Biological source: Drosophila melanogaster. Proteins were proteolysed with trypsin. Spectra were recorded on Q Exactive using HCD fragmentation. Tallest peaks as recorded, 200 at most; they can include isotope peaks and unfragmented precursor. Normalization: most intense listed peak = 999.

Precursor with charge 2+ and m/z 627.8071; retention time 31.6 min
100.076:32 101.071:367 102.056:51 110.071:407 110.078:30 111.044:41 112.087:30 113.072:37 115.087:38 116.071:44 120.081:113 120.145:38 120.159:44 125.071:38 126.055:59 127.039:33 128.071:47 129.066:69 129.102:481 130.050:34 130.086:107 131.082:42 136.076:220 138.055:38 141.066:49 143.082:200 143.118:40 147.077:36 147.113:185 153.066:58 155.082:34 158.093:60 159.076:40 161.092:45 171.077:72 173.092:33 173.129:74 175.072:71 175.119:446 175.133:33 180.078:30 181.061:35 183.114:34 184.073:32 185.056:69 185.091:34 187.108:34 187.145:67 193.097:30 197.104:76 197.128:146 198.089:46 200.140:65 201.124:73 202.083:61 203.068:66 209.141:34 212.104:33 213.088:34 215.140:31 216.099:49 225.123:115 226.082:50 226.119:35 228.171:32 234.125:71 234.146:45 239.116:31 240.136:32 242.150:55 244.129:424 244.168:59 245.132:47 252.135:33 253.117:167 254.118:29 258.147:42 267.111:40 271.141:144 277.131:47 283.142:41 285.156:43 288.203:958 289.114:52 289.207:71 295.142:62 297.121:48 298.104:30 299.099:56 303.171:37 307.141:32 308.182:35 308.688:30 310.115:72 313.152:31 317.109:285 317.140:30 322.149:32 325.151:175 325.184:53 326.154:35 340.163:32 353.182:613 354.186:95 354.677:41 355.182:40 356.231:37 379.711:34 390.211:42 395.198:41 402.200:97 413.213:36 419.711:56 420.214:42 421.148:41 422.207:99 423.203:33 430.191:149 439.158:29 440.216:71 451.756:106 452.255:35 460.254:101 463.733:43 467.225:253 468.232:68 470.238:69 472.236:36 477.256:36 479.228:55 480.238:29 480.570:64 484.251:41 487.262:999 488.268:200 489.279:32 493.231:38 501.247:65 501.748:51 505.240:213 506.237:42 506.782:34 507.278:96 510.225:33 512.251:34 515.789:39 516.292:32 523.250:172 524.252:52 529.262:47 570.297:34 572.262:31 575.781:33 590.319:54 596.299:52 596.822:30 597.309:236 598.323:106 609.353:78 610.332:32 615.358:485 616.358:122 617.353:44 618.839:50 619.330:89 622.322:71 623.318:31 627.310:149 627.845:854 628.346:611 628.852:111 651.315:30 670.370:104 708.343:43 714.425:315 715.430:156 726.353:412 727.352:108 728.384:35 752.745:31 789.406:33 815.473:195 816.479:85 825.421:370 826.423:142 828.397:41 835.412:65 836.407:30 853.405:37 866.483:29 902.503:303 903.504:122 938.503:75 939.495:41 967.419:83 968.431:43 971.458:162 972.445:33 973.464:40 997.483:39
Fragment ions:
175.119  y1 +R
288.203  y2 +I
460.254  y4 +GD
597.309  y5 +H
726.353  y6 +E
825.421  y7 +V
413.213  y7²⁺
938.503  y8 +L
570.297  y10²⁺ +SN
203.068  b2 +DS
317.109  b3 +N
430.191  b4 +L
529.262  b5 +V
967.419  b9
158.093  y1-NH3
708.343  y6-H2O
354.677  y6-H2O²⁺
185.056  b2-H2O
299.099  b3-H2O
175.072  a2
289.114  a3
402.200  a4
310.115  internal-HGD
439.158  internal-EHGD
102.056  E immonium
110.071  H immonium
112.087  R-NH3 immonium
289.207  y2+i
727.352  y6+i
826.423  y7+i
Match: DSNLVEHGDIR, probability 99%
PTMs: none | Chemical formula: C51H83N17O20 | Explained intensity: 24% | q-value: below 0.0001 | Observed mass: 1253.600 Da | Order not fixed by the main ion series: G8-D9